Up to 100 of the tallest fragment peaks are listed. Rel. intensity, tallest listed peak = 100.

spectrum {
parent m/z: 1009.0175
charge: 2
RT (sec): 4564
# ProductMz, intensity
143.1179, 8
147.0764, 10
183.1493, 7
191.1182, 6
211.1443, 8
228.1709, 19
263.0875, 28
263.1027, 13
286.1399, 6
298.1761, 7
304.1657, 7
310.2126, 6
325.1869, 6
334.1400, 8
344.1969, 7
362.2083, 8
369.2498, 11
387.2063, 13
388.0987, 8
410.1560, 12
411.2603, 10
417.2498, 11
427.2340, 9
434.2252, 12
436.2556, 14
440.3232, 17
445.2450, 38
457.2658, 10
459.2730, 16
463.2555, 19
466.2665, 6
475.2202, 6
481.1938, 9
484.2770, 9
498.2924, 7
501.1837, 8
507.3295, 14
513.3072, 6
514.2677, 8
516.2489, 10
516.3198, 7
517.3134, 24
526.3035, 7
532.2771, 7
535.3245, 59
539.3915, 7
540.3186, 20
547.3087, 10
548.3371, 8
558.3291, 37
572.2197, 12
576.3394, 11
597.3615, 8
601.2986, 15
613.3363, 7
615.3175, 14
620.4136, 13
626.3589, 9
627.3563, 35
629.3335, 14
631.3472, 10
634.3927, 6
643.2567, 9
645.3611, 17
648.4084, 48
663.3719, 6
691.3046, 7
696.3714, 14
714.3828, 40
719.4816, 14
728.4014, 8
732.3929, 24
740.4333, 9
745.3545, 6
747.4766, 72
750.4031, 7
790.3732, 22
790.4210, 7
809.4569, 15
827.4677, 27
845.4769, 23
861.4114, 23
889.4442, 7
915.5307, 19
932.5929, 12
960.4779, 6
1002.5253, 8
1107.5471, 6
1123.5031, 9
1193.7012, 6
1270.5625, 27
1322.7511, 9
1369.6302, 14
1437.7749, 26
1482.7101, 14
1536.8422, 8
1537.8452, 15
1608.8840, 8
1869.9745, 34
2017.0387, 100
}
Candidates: {"[Gln->pyro-Glu]-QPVKVLVGKNFEDVAFDE": 0.99}
Mods: cyclisation to pyroglutamate on the N-terminus; Monoisotopic mass: 2016.0204 Da; Intensity explained: 40%; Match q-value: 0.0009; Taxon: Homo sapiens; Observed mass: 2016.020 Da; Order taken from the database: Q1-K4, G8-K9, N10-F11
Identified fragments: precursor = 2017.0387; b(7) = 747.4766; b(5) = 535.3245; b(6) = 648.4084; b(17) = 1869.9745; y(2) = 263.0875; y(11) = 1270.5625; b(13) = 1437.7749; b(5)-H2O = 517.3134; int. VKVL = 440.3232; y(12) = 1369.6302; y(13) = 1482.7101; a(5) = 507.3295; b(4) = 436.2556; a(7) = 719.4816; a(6) = 620.4136; b(9) = 932.5929; y(3) = 410.1560; int. VLVG = 369.2498; y(4) = 481.1938; b(12) = 1322.7511; b(14) = 1536.8422; b(11)^2 = 597.3615; int. AFD = 334.1400; b(11) = 1193.7012; int. DVA = 286.1399

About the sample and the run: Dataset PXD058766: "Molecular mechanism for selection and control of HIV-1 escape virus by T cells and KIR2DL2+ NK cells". Species listed for the study: Homo sapiens and Human immunodeficiency virus 1. Experimental condition: strain: CD4.221-C*12:02; material: B lymphoblastoid cells; treatment: HIV-1 NL4-3 PolV472A infection; genotype: virus Pol V472A mutant; time: 3 days post infection; extract: HLA class I peptides (W6/32 immunoprecipitation); fraction: even fraction pool. Digestion enzyme: none used. Instrument | Q Exactive HF.